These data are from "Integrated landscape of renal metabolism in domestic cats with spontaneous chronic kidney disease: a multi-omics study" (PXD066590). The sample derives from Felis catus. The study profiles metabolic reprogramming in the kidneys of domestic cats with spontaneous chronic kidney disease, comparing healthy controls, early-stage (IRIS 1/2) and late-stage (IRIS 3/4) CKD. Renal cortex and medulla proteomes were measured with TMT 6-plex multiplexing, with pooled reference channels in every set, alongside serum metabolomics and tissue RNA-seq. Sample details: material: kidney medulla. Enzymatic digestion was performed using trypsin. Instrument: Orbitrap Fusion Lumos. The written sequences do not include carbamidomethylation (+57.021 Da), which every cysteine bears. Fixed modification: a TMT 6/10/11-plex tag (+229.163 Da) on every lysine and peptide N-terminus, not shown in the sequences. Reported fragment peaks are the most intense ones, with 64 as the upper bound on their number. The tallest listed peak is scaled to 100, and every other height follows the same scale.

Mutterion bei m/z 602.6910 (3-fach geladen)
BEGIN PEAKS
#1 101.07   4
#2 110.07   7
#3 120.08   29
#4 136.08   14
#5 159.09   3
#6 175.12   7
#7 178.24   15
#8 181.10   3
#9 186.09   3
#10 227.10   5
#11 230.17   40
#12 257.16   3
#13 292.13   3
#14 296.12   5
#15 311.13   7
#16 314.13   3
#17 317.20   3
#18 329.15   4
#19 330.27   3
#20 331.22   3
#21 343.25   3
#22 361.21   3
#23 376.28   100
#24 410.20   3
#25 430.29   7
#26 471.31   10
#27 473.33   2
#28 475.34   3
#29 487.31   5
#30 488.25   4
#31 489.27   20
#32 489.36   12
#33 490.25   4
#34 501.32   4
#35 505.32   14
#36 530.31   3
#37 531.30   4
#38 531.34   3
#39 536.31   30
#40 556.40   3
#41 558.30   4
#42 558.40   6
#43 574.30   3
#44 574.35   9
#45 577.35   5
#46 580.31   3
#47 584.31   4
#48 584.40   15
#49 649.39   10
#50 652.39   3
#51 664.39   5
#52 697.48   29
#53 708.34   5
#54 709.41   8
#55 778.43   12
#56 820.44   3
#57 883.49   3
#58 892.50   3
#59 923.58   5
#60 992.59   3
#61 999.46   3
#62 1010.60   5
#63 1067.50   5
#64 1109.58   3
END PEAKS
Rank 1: LQLLPESFICK [0.99]
Modified residues: only the fixed ones | Molecular formula: C78[13C]8H142N16[15N]2O21S | Monoisotopic mass: 1805.0527 Da | Explained intensity: 55% | Cleavages seen: 9 of 10 | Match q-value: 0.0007 | Taxon: Felis catus | Observed mass: 1805.051 Da | Order not shown by the fragments: P5-E6
Identified fragments:
BEGIN PEAKS
#1 101.07   4 "imm Q"
#2 110.07   7 "unknown"
#3 120.08   29 "imm F"
#4 136.08   14 "unknown"
#5 159.09   3 "unknown"
#6 175.12   7 "unknown"
#7 178.24   15 "unknown"
#8 181.10   3 "unknown"
#9 186.09   3 "unknown"
#10 227.10   5 "internal-PE"
#11 230.17   40 "tag ion"
#12 257.16   3 "unknown"
#13 292.13   3 "unknown"
#14 296.12   5 "internal-PES-H2O"
#15 311.13   7 "unknown"
#16 314.13   3 "internal-PES"
#17 317.20   3 "unknown"
#18 329.15   4 "unknown"
#19 330.27   3 "unknown"
#20 331.22   3 "unknown"
#21 343.25   3 "b1"
#22 361.21   3 "unknown"
#23 376.28   100 "y1"
#24 410.20   3 "unknown"
#25 430.29   7 "unknown"
#26 471.31   10 "b2"
#27 473.33   2 "unknown"
#28 475.34   3 "unknown"
#29 487.31   5 "unknown"
#30 488.25   4 "unknown"
#31 489.27   20 "unknown"
#32 489.36   12 "unknown"
#33 490.25   4 "unknown"
#34 501.32   4 "unknown"
#35 505.32   14 "unknown"
#36 530.31   3 "unknown"
#37 531.30   4 "unknown"
#38 531.34   3 "unknown"
#39 536.31   30 "y2"
#40 556.40   3 "a3"
#41 558.30   4 "unknown"
#42 558.40   6 "unknown"
#43 574.30   3 "unknown"
#44 574.35   9 "unknown"
#45 577.35   5 "unknown"
#46 580.31   3 "unknown"
#47 584.31   4 "unknown"
#48 584.40   15 "b3"
#49 649.39   10 "y3"
#50 652.39   3 "unknown"
#51 664.39   5 "unknown"
#52 697.48   29 "b4"
#53 708.34   5 "unknown"
#54 709.41   8 "unknown"
#55 778.43   12 "unknown"
#56 820.44   3 "unknown"
#57 883.49   3 "y5"
#58 892.50   3 "unknown"
#59 923.58   5 "b6"
#60 992.59   3 "b7-H2O"
#61 999.46   3 "unknown"
#62 1010.60   5 "b7"
#63 1067.50   5 "unknown"
#64 1109.58   3 "y7"
END PEAKS